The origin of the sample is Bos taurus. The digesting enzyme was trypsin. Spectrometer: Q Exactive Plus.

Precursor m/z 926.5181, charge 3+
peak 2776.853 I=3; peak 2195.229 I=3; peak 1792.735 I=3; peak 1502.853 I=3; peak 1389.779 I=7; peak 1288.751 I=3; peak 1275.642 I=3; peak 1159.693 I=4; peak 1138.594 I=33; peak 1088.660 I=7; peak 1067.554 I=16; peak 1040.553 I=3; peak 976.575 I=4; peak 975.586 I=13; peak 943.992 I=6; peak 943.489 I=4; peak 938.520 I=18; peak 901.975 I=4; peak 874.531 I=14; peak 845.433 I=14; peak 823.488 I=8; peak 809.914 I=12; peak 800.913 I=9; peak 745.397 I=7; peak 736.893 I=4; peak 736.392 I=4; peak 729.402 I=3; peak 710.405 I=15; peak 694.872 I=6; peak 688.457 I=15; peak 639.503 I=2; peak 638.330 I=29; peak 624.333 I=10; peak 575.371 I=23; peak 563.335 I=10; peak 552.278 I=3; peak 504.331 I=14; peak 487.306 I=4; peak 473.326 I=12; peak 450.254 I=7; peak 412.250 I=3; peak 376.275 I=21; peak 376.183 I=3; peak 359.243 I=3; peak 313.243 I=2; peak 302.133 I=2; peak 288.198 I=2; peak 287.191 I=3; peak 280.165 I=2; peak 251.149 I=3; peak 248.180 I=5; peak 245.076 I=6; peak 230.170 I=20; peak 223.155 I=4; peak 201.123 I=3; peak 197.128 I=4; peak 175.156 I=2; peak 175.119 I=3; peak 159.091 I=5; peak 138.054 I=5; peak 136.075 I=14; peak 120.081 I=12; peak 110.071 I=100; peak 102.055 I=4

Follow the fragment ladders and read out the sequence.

The precursor at m/z 926.5181, charge 3+, has a neutral mass of 2776.532 Da.

y-ion ladder, read starting at the C-terminus, from H2O plus a proton (19.018):
y1 376.275: +357.257 = K(+229.16)
y2 504.331: +128.056 = Q
y3 575.371: +71.040 = A
y4 688.457: +113.086 = L/I
y5 874.531: +186.074 = W
y6 975.586: +101.055 = T
y7 1088.660: +113.074 = L/I
y8 1159.693: +71.033 = A
y9 1288.751: +129.058 = E
From the last y ion to the intact peptide (MH+): 1488.79 = an unresolved gap

b series, N-terminal residue first, counted from a proton (1.007):
b1 287.191: +286.184 = G with the terminal +229.16
b2 450.254: +163.063 = Y
b3 563.335: +113.081 = L/I
b4 710.405: +147.070 = F
b5 823.488: +113.083 = L/I
b6 938.520: +115.032 = D
b7 1067.554: +129.034 = E
b8 1138.594: +71.040 = A
b9 1275.642: +137.048 = H

The complement of y 1288.751 lies 214.15 from b 1275.642: an unresolved gap

These steps get as far as (+229.16)-GYLFLDEAH<gap 214.15>EALTWLAQK(+229.16), leaving the gaps open. Read L as L or I.

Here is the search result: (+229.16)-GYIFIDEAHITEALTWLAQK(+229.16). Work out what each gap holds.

The gap of 214.15 is IT, calculated 214.132.
Its calculated mass is 2776.521 Da, and the precursor gives 2776.532.

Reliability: near certain
Matched peaks: y1 (376.275); y2 (504.331); y3 (575.371); y4 (688.457); y5 (874.531); y6 (975.586); y7 (1088.660); y8 (1159.693); y9 (1288.751); y10 (1389.779); y11 (1502.853); b1 (287.191); b2 (450.254); b3 (563.335); b4 (710.405); b5 (823.488); b6 (938.520); b7 (1067.554); b8 (1138.594); b9 (1275.642); b9(2+) (638.330); b10(2+) (694.872); b11(2+) (745.397); b12(2+) (809.914); b13(2+) (845.433); b14(2+) (901.975); y1-17 (359.243); y2-17 (487.306); b11-18(2+) (736.392); b12-18(2+) (800.913); b15-18(2+) (943.489); int. HI-28 (223.155); int. DE (245.076); int. HI (251.149); int. TEA (302.133); int. FID (376.183); imm(E) (102.055); imm(H) (110.071); imm(F) (120.081); imm(Y) (136.075); imm(W) (159.091); tag ion (230.170); b11-18(2+) iso1 (736.893); b15-18(2+) iso1 (943.992)